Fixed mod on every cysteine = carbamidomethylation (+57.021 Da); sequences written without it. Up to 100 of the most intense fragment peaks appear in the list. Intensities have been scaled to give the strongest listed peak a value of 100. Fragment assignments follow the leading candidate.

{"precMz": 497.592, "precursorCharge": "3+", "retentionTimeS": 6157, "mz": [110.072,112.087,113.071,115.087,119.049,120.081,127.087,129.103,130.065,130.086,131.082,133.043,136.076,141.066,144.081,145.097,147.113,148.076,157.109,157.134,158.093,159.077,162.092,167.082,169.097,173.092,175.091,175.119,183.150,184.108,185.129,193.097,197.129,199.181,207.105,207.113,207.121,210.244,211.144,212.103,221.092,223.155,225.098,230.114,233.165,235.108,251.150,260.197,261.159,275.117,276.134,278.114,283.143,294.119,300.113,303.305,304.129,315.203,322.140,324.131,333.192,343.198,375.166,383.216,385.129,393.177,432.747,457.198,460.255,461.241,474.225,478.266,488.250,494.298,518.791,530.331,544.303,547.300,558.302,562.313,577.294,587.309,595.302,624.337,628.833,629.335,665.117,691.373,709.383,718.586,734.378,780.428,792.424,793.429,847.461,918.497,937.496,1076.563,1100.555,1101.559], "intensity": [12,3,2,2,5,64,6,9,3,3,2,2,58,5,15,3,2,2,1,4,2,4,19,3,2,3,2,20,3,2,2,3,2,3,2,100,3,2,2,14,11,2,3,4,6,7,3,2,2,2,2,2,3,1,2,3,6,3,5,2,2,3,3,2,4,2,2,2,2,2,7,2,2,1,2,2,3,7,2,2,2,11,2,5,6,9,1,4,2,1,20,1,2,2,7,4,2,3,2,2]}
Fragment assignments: y1 at 175.119, y6^2+ at 432.747, y8^2+ at 518.791, y9^2+ at 547.300, y10^2+ at 628.833, b2 at 235.108, y1-H2O at 157.109, y1-NH3 at 158.093, y3-NH3 at 474.225, y4-NH3 at 587.309, y5-NH3 at 734.378, y6-NH3 at 847.461, y7-NH3 at 918.497, y9-NH3 at 1076.563, a2 at 207.113, GT-CO internal at 131.082, GT-H2O internal at 141.066, TA-CO internal at 145.097, AL-CO internal at 157.134, GT internal at 159.077, TA internal at 173.092, AL internal at 185.129, YG-CO internal at 193.097, GTA-H2O internal at 212.103, YG internal at 221.092, GTA internal at 230.114, LF-CO internal at 233.165, LF internal at 261.159, YGT-H2O internal at 304.129, YGT internal at 322.140, GTAL internal at 343.198, YGTA internal at 393.177, FLCR internal at 577.294, R-NH3 immonium at 112.087, F immonium at 120.081, C(cam) immonium at 133.043, Y immonium at 136.076
Match: SFYGTALFLCRR
Estimated confidence: 90%
Backbone bonds with an ion: 5 of 11
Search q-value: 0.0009
Protein's organism: Mus musculus
Observed mass: 1489.754 Da
Order taken from the database: S1-F2, T5-A6, L7-R11

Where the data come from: Material from Mus musculus was analysed. Recorded for this sample: strain: C57BL/6J; material: isolated lung alveolar type 2 cells; genotype: Sftpc I73T knock-in (I73T/CreERT). Digested with trypsin. How were the spectra acquired? On Q Exactive HF, using HCD.